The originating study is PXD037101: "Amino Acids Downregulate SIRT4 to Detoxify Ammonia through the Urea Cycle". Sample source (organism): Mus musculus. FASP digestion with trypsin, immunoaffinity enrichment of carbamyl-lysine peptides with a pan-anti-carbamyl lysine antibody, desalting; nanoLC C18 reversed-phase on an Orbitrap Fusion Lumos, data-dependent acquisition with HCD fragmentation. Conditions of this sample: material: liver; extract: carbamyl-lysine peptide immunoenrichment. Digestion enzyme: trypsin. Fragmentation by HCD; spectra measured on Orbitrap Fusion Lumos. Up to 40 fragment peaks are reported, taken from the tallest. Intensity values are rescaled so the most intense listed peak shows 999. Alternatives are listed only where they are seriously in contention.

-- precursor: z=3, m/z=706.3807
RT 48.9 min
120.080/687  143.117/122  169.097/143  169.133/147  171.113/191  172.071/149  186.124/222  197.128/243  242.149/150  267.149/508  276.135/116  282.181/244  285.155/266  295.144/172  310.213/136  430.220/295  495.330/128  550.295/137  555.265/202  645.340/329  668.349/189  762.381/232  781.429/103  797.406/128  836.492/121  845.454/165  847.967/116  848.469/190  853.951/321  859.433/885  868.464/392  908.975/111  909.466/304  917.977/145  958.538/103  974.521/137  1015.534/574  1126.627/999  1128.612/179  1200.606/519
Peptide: FFQPVLK(+57.02)PMLPPDAFQGK [0.35]
Peak assignments: [(550.30, "y5"), (762.38, "y7 +PD"), (859.43, "y8 +P"), (430.22, "y8++"), (1200.61, "y11 +PML"), (847.97, "y15++"), (295.14, "b2 +FF"), (186.12, "y2-H2O"), (267.15, "a2"), (310.21, "internal-PVL"), (495.33, "internal-PVLK(+57.02)"), (120.08, "Imm-F"), (848.47, "y15++ iso1")]